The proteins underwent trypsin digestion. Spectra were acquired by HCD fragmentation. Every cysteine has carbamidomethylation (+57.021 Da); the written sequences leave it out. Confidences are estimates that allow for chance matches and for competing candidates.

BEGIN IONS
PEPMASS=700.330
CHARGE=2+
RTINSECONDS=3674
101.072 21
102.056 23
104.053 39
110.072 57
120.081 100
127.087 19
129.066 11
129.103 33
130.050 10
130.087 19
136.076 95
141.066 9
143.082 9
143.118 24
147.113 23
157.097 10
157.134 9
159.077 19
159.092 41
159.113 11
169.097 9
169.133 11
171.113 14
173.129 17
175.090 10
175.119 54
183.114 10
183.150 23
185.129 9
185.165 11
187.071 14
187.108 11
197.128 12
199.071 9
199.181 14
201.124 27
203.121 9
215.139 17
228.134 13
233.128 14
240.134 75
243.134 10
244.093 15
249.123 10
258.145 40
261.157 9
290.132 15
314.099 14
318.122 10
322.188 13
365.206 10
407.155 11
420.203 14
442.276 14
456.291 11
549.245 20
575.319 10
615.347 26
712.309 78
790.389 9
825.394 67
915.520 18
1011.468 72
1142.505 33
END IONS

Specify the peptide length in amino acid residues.
It contains 11 residues.

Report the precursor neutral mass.
Using (m/z − 1.00728) × 2, the mass is 1398.645 Da.

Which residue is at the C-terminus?
R (arginine).

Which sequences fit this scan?
ASVMWLYENMR, 0.99

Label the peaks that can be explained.
imm. E: 102.056
imm. M: 104.053
imm. Y: 136.076
b2-H2O: 141.066
b2: 159.077
imm. W: 159.092
internal SV-CO: 159.113
internal SV-H2O: 169.097
y1: 175.119
internal SV: 187.108
b3-H2O: 240.134
internal EN: 244.093
b3: 258.145
internal YEN: 407.155
y3: 420.203
y4: 549.245
y5: 712.309
y6: 825.394
y7: 1011.468
y8: 1142.505

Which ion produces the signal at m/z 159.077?
That's b2 at m/z 159.077, in other words the first 2 residues (AS), charge 1+.

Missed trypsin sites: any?
Missed cleavages: none.